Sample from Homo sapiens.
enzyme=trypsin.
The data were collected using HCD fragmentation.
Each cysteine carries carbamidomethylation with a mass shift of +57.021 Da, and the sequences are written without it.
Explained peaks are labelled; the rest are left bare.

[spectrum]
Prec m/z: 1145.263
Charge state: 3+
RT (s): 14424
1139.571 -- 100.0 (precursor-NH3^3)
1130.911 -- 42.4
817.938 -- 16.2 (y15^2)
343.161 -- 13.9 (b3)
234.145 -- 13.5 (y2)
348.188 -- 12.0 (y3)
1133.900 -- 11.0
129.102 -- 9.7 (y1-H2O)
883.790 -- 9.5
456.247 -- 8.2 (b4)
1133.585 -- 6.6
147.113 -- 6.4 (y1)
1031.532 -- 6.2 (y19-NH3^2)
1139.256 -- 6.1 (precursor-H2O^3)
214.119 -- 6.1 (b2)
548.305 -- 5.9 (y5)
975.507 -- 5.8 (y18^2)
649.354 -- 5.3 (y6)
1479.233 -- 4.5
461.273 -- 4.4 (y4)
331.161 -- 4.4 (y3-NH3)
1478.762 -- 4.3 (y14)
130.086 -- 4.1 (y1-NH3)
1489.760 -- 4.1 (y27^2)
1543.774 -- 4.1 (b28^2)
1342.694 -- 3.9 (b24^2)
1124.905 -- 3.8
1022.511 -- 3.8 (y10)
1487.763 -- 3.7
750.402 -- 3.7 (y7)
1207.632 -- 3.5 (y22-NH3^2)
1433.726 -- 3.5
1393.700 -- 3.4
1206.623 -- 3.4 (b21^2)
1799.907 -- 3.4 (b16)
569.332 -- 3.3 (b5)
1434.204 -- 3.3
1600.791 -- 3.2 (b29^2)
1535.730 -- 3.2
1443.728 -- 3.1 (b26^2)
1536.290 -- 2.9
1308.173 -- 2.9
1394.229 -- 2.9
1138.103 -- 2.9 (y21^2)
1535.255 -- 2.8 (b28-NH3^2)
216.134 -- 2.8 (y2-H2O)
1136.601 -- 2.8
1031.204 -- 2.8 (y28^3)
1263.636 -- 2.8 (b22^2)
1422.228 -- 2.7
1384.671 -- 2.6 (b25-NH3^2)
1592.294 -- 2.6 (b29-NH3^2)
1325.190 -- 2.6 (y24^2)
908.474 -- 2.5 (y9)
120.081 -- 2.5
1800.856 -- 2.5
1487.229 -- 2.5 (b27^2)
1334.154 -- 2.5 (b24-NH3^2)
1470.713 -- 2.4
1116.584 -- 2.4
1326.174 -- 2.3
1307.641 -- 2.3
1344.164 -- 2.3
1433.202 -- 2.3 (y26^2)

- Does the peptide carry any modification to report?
  Yes: carbamylation on the N-terminus.

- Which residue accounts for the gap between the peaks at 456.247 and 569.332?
  The separation is 113.085, consistent with leucine or isoleucine (L/I) at residue mass 113.084.

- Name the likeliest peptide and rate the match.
  [Carbamyl]-GIEILTDMSRPVELSDRETLLNSATTSLNSK, probability 99%